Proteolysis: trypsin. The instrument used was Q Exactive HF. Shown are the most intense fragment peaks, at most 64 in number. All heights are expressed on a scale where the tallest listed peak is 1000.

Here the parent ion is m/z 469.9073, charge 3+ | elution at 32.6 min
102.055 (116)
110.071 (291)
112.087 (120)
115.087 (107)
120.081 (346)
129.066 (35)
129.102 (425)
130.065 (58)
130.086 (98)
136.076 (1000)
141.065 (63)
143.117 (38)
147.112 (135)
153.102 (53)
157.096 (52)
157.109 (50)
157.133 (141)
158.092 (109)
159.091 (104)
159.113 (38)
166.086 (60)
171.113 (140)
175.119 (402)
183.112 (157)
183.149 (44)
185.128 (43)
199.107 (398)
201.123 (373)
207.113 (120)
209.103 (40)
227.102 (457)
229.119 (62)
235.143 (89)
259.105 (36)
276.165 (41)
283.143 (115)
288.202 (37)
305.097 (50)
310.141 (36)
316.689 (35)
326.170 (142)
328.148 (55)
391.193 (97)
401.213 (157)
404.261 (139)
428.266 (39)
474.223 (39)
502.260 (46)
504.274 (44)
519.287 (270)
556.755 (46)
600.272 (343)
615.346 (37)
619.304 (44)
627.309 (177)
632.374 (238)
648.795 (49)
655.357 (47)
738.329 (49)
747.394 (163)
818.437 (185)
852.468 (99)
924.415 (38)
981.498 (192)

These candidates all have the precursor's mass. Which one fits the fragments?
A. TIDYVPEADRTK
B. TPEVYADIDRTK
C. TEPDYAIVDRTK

B, sequence TPEVYADIDRTK. Ion types: b and y; matched: 3 for A, 10 for B and 4 for C.

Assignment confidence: 99%
Fragment ions: 102.055 [E immonium]; 112.087 [R-NH3 immonium]; 129.102 [y1-H2O]; 130.086 [y1-NH3]; 136.076 [Y immonium]; 147.112 [y1]; 171.113 [a2]; 199.107 [b2]; 310.141 [b3-H2O]; 316.689 [y5^2+]; 326.170 [int PEV]; 328.148 [b3]; 401.213 [y7-NH3^2+]; 404.261 [y3]; 502.260 [y4-NH3]; 519.287 [y4]; 615.346 [y5-NH3]; 632.374 [y5]; 747.394 [y6]; 818.437 [y7]; 981.498 [y8]